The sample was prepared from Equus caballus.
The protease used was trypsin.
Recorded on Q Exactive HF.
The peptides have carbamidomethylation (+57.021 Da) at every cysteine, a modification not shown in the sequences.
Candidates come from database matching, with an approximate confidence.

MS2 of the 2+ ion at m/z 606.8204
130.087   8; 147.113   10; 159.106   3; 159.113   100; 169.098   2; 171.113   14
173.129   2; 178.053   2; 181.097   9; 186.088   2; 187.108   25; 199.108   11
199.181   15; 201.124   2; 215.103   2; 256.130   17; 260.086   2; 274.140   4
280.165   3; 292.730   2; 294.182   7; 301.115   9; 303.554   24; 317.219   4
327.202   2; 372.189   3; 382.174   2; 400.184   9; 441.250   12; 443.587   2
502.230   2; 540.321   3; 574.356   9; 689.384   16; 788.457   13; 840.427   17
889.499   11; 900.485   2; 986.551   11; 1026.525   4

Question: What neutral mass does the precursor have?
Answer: 1211.626 Da, obtained as 2 × (m/z − 1.00728).

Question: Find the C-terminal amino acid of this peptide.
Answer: Residue: lysine (K).

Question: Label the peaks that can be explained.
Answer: y1+ 147.113 | y2+ 294.182 | y3+ 441.250 | y4+ 540.321 | y8+ 840.427 | y10+ 1026.525 | b2+ 187.108 | b3+ 274.140 | y1-NH3+ 130.087 | b2-H2O+ 169.098 | b3-H2O+ 256.130 | a2+ 159.113 | internal-GGA 186.088 | internal-DV 215.103 | internal-GGAD 301.115

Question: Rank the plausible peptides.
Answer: SVSVGGADVFFK, probability 0.99

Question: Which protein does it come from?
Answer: Pentraxin family member (CRP, F6PZG1), residues 91 to 102.

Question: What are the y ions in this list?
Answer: y1, y2, y3, y4, y8 and y10.